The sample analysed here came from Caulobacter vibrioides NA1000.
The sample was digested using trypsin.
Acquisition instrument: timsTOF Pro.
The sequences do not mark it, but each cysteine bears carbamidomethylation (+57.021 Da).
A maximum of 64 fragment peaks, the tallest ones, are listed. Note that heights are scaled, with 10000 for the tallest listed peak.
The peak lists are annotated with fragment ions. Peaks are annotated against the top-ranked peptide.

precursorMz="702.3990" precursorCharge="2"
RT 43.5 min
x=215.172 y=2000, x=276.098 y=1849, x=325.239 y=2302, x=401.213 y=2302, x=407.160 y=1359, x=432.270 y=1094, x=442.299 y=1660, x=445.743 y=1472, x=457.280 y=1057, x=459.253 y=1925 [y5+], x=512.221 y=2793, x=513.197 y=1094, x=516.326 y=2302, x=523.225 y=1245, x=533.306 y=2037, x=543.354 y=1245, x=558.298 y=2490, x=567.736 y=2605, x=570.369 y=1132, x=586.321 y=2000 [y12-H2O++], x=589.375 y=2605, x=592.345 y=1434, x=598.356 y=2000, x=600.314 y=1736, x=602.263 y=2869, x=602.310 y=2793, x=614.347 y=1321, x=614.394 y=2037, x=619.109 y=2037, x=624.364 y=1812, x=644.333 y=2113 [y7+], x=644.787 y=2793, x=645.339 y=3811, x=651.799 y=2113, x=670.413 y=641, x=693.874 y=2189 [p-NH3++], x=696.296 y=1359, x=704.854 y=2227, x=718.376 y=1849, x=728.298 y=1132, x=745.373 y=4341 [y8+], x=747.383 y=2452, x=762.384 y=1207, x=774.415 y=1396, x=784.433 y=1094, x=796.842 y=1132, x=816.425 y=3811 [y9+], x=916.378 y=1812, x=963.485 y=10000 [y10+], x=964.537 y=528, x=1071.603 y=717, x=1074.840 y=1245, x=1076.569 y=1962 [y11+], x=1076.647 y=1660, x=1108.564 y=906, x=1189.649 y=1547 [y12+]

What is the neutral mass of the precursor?
In daltons, 1402.783, from (m/z − 1.00728) × 2.

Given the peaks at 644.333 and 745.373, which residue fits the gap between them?
Gap: 101.040 | Match: threonine (T) | Residue mass: 101.048

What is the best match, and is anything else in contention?
TLLLFATGQSGAPK 99%

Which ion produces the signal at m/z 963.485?
m/z 963.485, ion y10+, the last 10 residues (FATGQSGAPK), charge 1+.

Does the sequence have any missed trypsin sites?
It has none.

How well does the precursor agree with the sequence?
The calculated value is m/z 702.3983, and the resulting error is +1.0 ppm.

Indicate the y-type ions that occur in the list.
y5, y7, y8, y9, y10, y11 and y12.